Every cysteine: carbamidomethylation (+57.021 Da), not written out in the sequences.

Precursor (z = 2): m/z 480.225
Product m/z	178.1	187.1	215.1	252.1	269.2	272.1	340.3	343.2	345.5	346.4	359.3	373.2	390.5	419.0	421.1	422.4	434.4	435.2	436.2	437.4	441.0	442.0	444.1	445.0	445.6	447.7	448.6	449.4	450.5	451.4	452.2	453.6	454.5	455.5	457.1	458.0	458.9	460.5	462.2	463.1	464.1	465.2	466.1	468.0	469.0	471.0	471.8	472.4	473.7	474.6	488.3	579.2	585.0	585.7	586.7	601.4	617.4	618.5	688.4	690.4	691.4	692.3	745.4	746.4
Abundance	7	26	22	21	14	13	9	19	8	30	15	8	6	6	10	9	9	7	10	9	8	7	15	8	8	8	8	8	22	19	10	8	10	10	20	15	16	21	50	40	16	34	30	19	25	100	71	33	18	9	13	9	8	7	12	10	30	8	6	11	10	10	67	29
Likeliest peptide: DVGAEEPSR (secure, 99%)
PTMs: none; Molecular formula: C38H62N12O17; Theoretical neutral mass: 958.4356 Da; Intensity explained: 32%; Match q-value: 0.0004; From protein: ATPase family AAA domain-containing protein 5 (ATAD5, Q96QE3)
Marked peaks: {"187.1": "a2", "215.1": "b2", "272.1": "b3", "343.2": "b4", "359.3": "y3", "373.2": "y7^2", "471.0": "precursor-18^2", "488.3": "y4", "601.4": "b6", "617.4": "y5", "618.5": "y5+i", "688.4": "y6", "745.4": "y7", "746.4": "y7+i"}

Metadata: The biological material was derived from Homo sapiens. Sample conditions: strain: HEK293T; material: nuclear extract; treatment: bait Strep-tagII-ATAD5; extract: Strep-Tactin pull-down. Cleavage enzyme: trypsin. Note that the data were acquired on Orbitrap Fusion Lumos with CID fragmentation. Fragments were measured at unit resolution, so match them within 0.5 m/z.